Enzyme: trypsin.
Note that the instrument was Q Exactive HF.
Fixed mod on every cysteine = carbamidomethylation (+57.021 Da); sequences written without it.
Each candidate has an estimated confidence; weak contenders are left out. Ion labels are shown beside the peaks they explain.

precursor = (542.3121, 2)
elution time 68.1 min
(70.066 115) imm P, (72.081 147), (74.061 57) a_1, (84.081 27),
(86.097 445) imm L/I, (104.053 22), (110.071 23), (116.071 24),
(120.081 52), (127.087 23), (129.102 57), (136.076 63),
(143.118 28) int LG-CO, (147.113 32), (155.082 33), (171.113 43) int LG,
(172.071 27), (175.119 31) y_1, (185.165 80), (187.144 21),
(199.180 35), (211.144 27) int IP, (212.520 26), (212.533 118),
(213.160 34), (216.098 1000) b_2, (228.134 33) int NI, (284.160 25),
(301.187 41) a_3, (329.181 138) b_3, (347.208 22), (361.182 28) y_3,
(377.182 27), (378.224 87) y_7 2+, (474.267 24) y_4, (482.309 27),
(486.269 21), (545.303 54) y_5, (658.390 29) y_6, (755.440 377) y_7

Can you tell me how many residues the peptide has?
The peptide is 10 residues long.

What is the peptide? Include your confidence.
{"TNIPIALGER": "99%"}

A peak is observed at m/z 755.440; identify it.
Assignment for m/z 755.440: y_7, i.e. the last 7 residues (PIALGER), charge 1+.